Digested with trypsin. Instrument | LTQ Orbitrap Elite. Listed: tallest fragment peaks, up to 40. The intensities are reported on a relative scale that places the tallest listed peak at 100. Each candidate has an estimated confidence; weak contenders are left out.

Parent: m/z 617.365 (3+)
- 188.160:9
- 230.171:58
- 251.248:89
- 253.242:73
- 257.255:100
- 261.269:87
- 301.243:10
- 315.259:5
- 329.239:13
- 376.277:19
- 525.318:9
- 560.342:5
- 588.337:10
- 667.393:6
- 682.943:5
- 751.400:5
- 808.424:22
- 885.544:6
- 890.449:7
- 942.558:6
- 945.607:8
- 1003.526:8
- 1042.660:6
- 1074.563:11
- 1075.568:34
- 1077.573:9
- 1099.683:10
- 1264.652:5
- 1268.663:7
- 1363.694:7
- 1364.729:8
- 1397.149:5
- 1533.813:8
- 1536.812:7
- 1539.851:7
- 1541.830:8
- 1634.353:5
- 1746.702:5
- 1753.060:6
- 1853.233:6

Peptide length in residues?
It has 10 residues.

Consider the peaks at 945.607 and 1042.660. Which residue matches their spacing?
It works out to 97.053, which fits proline (P) (residue mass 97.053).

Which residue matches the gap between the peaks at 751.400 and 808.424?
The spacing comes out at 57.024. That corresponds to glycine (G), residue mass 57.021.

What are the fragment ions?
376.277 y(1), 945.607 y(4), 1042.660 y(5), 1099.683 y(6), 329.239 b(1), 588.337 b(3), 751.400 b(4), 808.424 b(5), 301.243 a(1), 560.342 a(3), 230.171 whole tag

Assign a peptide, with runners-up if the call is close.
[+229.1629]-VVC[+57.0215]YGPPK[+229.1629]DK[+229.1629] (high, 99%)

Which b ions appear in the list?
b1, b3, b4 and b5.